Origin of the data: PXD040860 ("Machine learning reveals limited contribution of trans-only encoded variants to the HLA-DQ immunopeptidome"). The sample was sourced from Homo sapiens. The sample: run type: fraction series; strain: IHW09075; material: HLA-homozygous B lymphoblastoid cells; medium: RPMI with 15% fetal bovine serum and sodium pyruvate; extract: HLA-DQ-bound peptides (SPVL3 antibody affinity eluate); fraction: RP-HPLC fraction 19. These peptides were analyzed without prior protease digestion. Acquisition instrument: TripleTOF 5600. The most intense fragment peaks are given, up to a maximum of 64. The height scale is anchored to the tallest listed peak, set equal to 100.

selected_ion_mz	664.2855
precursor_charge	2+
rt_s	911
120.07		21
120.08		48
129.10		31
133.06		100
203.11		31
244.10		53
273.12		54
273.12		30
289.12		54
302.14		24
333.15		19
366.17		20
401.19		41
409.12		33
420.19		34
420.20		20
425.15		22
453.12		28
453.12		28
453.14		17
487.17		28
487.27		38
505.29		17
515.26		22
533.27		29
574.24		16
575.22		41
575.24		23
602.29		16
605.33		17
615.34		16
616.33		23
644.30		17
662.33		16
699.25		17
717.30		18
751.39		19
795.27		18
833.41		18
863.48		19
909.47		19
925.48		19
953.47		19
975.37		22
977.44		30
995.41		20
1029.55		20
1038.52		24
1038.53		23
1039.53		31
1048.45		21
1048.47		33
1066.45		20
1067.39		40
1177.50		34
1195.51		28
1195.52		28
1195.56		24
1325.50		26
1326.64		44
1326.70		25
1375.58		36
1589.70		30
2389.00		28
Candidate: FSGGAIECETAEN
Certainty: firm
Elemental formula: C54H82N14O23S
Calculated mass: 1326.5398 Da
Precursor mass error: +12.5 ppm
Intensity explained: 30%
Taxon: Bos taurus
Observed mass: 1326.556 Da
Fragment matches:
133.06: y1
273.12: int SGGA
244.10: y2-H2O
120.08: F immonium
420.19: b5
1177.50: b12-H2O
533.27: b6
1195.51: b12
515.26: b6-H2O
1048.45: b11-H2O
1066.45: b11
995.41: b10
333.15: y3
795.27: y7
644.30: b7-H2O
662.33: b7